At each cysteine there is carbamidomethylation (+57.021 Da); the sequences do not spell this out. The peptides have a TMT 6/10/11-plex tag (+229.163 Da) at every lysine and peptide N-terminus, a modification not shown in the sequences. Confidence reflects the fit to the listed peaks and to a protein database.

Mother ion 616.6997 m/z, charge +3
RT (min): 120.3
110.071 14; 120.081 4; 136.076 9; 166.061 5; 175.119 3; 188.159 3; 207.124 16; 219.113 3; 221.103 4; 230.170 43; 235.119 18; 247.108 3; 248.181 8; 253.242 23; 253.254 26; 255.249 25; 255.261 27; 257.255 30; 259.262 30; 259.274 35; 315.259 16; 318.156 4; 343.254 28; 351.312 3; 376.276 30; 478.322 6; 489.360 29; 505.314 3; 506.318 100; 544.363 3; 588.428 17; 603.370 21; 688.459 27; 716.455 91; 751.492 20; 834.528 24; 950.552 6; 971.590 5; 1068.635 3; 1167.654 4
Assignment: IYPLPHM[Oxidation]YVIK
Confidence: high
Formula: C84[13C]8H144N16[15N]2O19S
Calculated monoisotopic mass: 1847.0785 Da
Mass error: -0.7 ppm
Share of listed intensity explained: 67%
Backbone bonds with an ion: 8 of 10
From protein: Succinate dehydrogenase [ubiquinone] iron-sulfur subunit, mitochondrial (MGAL_10B013957, A0A8B6BH70)
Residues: 125-135
Organism: Mytilus galloprovincialis
Neutral mass: 1847.077 Da
Residues the ladder does not order: P5-M7
Assignments:
b2: 506.318
b4: 716.455
intact tag: 230.170
y1: 376.276
y2: 489.360
b1: 343.254
a4: 688.459
y5-CH4SO: 834.528
b3: 603.370
y4: 751.492
int(PH): 235.119
y3: 588.428
int(PH-CO): 207.124
a1: 315.259
immonium H: 110.071
immonium Y: 136.076
a2: 478.322
y6-CH4SO: 971.590
y7-CH4SO: 1068.635

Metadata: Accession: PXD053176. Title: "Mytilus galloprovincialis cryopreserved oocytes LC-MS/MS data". Sample: Mytilus galloprovincialis. Sample details: material: oocytes; multiplexed conditions: seawater control, DMSO 1.5 M, ethylene glycol 1.5 M, each cryoprotectant with flash freezing or monitored slow freezing; fraction: 8. Protein cleavage by trypsin. The experiment used LTQ Orbitrap Elite as its mass spectrometer.